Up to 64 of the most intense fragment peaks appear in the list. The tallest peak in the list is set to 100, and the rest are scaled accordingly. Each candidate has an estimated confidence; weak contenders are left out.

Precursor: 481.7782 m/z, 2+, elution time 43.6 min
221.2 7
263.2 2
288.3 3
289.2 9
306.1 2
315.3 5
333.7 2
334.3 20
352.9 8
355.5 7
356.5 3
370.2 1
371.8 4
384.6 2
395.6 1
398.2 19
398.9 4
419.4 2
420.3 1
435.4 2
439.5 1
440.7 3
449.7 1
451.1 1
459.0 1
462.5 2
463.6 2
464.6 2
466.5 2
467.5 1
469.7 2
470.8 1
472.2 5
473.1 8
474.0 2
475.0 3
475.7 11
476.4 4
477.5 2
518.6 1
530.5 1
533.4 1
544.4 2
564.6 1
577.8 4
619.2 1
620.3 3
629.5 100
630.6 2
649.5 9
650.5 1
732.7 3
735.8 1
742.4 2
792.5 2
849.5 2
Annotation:
* 629.5 = y5
* 334.3 = b3
* 473.1 = precursor-H2O^2
* 221.2 = b2
* 315.3 = y5^2
* 371.8 = y6^2
* 288.3 = y2
* 419.4 = y3
* 630.6 = y5 13C
Peptide candidates:
1. YGIPIMIR | 0.75
2. YGLPMILR | 0.05
More than one sequence is compatible with the scan.
Neutral mass: 961.542 Da

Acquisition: Recorded for this sample: organism: Glycine max (soybean). Peptides were produced with trypsin as the protease. Mass spectrometer used: LTQ Orbitrap. Fragment masses are of low resolution, good to about 0.5 m/z.